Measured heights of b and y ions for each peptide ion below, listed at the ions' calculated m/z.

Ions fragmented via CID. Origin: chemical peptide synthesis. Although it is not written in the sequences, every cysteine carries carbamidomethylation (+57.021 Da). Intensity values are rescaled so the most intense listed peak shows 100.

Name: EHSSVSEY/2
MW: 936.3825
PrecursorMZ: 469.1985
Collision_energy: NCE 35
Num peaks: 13
182.081 57 y1
267.109 2 b2
311.124 12 y2
354.141 1 b3
378.662 15 b7++
398.156 22 y3
404.677 9 y7++
441.173 9 b4
497.224 1 y4
540.241 29 b5
627.273 29 b6
671.288 2 y6
756.316 100 b7

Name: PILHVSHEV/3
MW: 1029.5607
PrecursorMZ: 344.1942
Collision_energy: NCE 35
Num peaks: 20
118.086 14 y1
211.144 34 b2
231.147 55 b4++
236.114 2 y4++
247.129 12 y2
280.681 14 b5++
285.648 45 y5++
324.228 16 b3
354.177 19 y6++
384.188 35 y3
392.727 100 b7++
410.719 61 y7++
457.248 83 b8++
461.287 44 b4
467.261 76 y8++
471.220 45 y4
560.355 7 b5
570.288 38 y5
647.388 6 b6
707.347 2 y6

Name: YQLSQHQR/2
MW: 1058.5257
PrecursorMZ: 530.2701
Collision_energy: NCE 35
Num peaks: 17
175.119 1 y1
292.129 54 b2
303.178 13 y2
328.167 1 y5++
384.709 18 y6++
405.213 14 b3
440.236 21 y3
443.214 2 b7++
448.738 6 y7++
492.245 4 b4
568.295 12 y4
620.304 3 b5
655.327 53 y5
757.363 10 b6
768.411 100 y6
885.421 2 b7
896.470 1 y7

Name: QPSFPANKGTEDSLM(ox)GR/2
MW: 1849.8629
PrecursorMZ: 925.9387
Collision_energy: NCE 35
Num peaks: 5
579.292 60 y5
696.333 40 y13++
813.383 100 y15++
861.909 60 y16++
981.431 40 y9

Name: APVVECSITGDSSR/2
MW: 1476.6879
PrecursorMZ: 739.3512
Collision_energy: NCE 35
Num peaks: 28
262.151 4 y2
268.166 13 b3
349.183 24 y3
367.234 15 b4
368.185 2 y7++
411.701 2 y8++
464.210 8 y4
491.717 2 y9++
496.277 20 b5
521.231 53 y5
556.238 3 y10++
605.772 6 y11++
622.279 72 y6
655.306 5 y12++
656.307 19 b6
703.833 36 y13++
735.363 2 y7
822.395 45 y8
856.423 21 b8
957.471 11 b9
982.426 82 y9
1014.492 3 b10
1111.468 100 y10
1129.519 21 b11
1210.537 69 y11
1216.551 3 b12
1303.583 1 b13
1309.605 15 y12

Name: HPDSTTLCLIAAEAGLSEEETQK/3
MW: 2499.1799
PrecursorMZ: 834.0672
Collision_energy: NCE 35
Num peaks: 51
275.171 4 y2
317.656 1 y5++
376.219 23 y3
382.177 1 y6++
437.178 2 b4
456.698 2 b8++
505.262 24 y4
510.746 2 y9++
513.240 7 b9++
538.226 1 b5
546.264 5 y10++
569.782 8 b10++
605.300 20 b11++
610.786 6 y11++
634.304 29 y5
639.273 2 b6
640.819 22 b12++
646.304 23 y12++
705.340 40 b13++
738.365 6 y14++
740.859 63 b14++
752.357 8 b7
763.347 41 y6
769.369 96 b15++
825.911 37 b16++
850.379 75 y7
869.427 56 b17++
912.388 2 b8
931.464 2 y17++
933.949 6 b18++
963.463 27 y8
981.988 2 y18++
998.470 51 b19++
1020.484 53 y9
1025.472 15 b9
1032.512 4 y19++
1062.991 100 b20++
1076.028 2 y20++
1091.521 18 y10
1113.515 30 b21++
1133.541 2 y21++
1138.556 16 b10
1177.544 45 b22++
1209.593 8 b11
1220.564 5 y11
1280.630 7 b12
1291.601 3 y12
1362.638 1 y13
1409.673 5 b13
1480.710 2 b14
1537.732 2 b15

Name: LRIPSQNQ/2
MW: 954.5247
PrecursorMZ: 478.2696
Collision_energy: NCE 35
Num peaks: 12
147.076 10 y1
261.119 27 y2
270.192 35 b2
348.214 2 b6++
383.277 100 b3
389.178 4 y3
405.235 22 b7++
567.361 10 b5
573.263 78 y5
686.347 41 y6
695.420 65 b6
809.463 41 b7

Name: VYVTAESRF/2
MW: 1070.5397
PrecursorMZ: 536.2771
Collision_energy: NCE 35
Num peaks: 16
166.086 11 y1
263.139 70 b2
322.187 9 y2
362.207 36 b3
405.211 13 y7++
409.219 29 y3
453.738 77 b8++
463.255 20 b4
486.743 2 y8++
609.299 36 y5
663.335 10 b6
710.347 100 y6
750.367 4 b7
809.415 97 y7
906.468 54 b8
972.479 2 y8

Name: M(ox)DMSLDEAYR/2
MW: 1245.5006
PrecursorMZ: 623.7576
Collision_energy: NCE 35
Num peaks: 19
263.070 30 b2
338.182 21 y2
394.110 40 b3
409.219 19 y3
427.206 1 y7++
481.142 18 b4
492.726 3 y8++
538.262 20 y4
550.240 2 y9++
594.226 17 b5
653.289 63 y5
709.253 11 b6
766.373 44 y6
838.296 8 b7
853.405 100 y7
909.333 10 b8
984.445 35 y8
1072.396 7 b9
1099.472 9 y9

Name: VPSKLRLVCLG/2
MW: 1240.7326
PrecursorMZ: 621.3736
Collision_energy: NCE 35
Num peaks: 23
189.123 1 y2
197.128 2 b2
284.160 1 b3
349.154 12 y3
397.766 3 b7++
412.255 4 b4
447.300 6 b8++
448.222 1 y4
479.797 13 y8++
523.313 11 y9++
525.340 8 b5
527.315 27 b9++
561.307 2 y5
571.839 100 y10++
583.858 67 b10++
681.441 5 b6
717.408 10 y6
794.525 10 b7
830.492 20 y7
893.593 37 b8
958.587 5 y8
1045.619 17 y9
1142.671 2 y10

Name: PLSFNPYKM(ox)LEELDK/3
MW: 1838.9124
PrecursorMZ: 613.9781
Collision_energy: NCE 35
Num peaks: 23
211.144 4 b2
262.140 2 y2
298.176 2 b3
375.224 2 y3
504.266 4 y4
511.265 2 y8++
547.771 1 b9++
559.287 3 b5
592.797 33 y9++
633.309 3 y5
641.323 6 y10++
698.345 5 y11++
733.355 3 b12++
746.393 3 y6
771.879 6 y12++
789.897 2 b13++
815.395 100 y13++
819.404 2 b7
847.411 4 b14++
871.937 24 y14++
893.428 5 y7
947.499 3 b8
1021.523 2 y8